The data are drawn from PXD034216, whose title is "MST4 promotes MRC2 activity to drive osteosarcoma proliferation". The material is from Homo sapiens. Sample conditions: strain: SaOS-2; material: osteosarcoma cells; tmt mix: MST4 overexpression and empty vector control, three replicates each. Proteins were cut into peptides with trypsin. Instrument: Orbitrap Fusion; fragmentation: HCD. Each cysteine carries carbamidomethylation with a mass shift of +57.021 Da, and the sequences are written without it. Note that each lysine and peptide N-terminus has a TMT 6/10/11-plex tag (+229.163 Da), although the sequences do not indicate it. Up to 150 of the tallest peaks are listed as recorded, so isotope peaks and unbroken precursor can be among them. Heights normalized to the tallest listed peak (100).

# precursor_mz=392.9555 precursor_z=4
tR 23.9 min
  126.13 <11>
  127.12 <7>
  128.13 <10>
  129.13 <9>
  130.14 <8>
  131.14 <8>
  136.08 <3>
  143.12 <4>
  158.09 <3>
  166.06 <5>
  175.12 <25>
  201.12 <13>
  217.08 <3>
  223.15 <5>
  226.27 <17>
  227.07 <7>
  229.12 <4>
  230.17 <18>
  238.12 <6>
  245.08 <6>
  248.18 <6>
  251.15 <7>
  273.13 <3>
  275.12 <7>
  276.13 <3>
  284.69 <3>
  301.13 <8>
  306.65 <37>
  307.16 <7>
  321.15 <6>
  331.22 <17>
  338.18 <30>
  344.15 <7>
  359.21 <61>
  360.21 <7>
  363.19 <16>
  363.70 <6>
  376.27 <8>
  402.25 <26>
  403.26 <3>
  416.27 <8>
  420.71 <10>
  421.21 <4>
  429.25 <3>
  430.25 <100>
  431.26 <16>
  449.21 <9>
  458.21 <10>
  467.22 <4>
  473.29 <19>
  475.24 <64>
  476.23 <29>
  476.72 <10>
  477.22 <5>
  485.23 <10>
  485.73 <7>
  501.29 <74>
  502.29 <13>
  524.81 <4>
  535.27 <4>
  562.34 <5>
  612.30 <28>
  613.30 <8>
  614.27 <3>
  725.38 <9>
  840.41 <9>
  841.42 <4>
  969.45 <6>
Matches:
1. EAAVEDLHHYR [0.99]
Modifications: only the fixed ones; Formula: C66[13C]4H106N19[15N]O21; Precursor mass error: -1.1 ppm; Matched intensity: 86%; Bond coverage: 10 of 10; Organism: Homo sapiens; Observed mass: 1567.793 Da; Residues the ladder does not order: none
Peak annotations:
| m/z | ion |
|---|---|
| 126.13 | reporter ion |
| 127.12 | reporter ion |
| 128.13 | reporter ion |
| 129.13 | reporter ion |
| 130.14 | reporter ion |
| 131.14 | reporter ion |
| 136.08 | imm Y |
| 158.09 | y1-NH3 |
| 175.12 | y1 |
| 201.12 | int. VE-CO |
| 217.08 | int. ED-CO |
| 223.15 | int. LH-CO |
| 227.07 | int. ED-H2O |
| 229.12 | int. VE |
| 230.17 | intact tag |
| 238.12 | y3^2+ |
| 245.08 | int. ED |
| 251.15 | int. LH |
| 273.13 | int. HY-CO |
| 275.12 | int. HH |
| 276.13 | int. HH iso1 |
| 301.13 | int. HY |
| 306.65 | y4^2+ |
| 307.16 | y4^2+ iso1 |
| 321.15 | y2-NH3 |
| 331.22 | a1 |
| 338.18 | y2 |
| 344.15 | int. VED |
| 359.21 | b1 |
| 360.21 | b1 iso1 |
| 363.19 | y5^2+ |
| 363.70 | y5^2+ iso1 |
| 402.25 | a2 |
| 420.71 | y6^2+ |
| 421.21 | y6^2+ iso1 |
| 430.25 | b2 |
| 431.26 | b2 iso1 |
| 458.21 | y3-NH3 |
| 473.29 | a3 |
| 475.24 | y3 |
| 485.23 | y7^2+ |
| 485.73 | y7^2+ iso1 |
| 501.29 | b3 |
| 502.29 | b3 iso1 |
| 612.30 | y4 |
| 613.30 | y4 iso1 |
| 725.38 | y5 |
| 840.41 | y6 |
| 841.42 | y6 iso1 |
| 969.45 | y7 |